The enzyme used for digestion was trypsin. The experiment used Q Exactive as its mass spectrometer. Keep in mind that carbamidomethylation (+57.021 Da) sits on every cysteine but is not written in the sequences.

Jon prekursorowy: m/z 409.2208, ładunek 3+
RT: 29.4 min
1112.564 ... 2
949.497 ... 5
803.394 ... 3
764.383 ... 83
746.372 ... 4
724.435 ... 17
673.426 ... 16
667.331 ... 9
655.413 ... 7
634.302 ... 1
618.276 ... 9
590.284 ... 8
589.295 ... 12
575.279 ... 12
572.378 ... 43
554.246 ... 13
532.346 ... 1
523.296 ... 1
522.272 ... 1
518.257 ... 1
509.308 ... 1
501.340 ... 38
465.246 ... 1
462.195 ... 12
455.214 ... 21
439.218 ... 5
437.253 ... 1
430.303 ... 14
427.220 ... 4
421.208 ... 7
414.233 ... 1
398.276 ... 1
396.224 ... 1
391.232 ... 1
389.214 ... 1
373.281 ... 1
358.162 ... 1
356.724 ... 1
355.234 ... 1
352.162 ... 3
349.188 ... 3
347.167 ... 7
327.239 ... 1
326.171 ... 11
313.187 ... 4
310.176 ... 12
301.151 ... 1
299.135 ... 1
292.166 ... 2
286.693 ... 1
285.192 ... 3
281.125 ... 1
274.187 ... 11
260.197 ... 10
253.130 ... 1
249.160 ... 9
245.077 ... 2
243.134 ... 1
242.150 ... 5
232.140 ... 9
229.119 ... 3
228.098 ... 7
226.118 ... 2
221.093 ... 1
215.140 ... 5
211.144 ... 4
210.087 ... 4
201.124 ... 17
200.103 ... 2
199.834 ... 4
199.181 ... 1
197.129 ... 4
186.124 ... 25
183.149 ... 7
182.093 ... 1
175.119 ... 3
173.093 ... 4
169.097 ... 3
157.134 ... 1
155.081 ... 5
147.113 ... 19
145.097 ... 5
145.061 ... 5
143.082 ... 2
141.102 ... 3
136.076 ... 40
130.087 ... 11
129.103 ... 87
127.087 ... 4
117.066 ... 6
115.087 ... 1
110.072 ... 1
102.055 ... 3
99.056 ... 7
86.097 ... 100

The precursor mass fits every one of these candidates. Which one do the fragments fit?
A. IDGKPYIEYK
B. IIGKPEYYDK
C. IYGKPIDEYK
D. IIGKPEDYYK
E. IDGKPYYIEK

C; IYGKPIDEYK. b and y ion matches: 6 for A, 2 for B, 8 for C, 3 for D and 4 for E.

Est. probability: 0.99
Assignments:
m/z 86.097: immonium L/I
m/z 102.055: immonium E
m/z 129.103: y1-H2O
m/z 130.087: y1-NH3
m/z 136.076: immonium Y
m/z 147.113: y1
m/z 249.160: a2
m/z 292.166: y2-H2O
m/z 310.176: y2
m/z 326.171: internal-PID
m/z 349.188: internal-YGK
m/z 358.162: internal-IDE
m/z 421.208: y3-H2O
m/z 439.218: y3
m/z 455.214: internal-PIDE
m/z 554.246: y4
m/z 618.276: internal-PIDEY
m/z 667.331: y5
m/z 746.372: y6-H2O
m/z 764.383: y6
m/z 949.497: y8
m/z 1112.564: y9
Probable second peptide in the scan: GSTAAGLLK, charge 2, m/z 409.24; its peaks: b2 145.061, y2 260.197, y3 373.281, y4 430.303, y5 501.340, y6 572.378, y7 673.426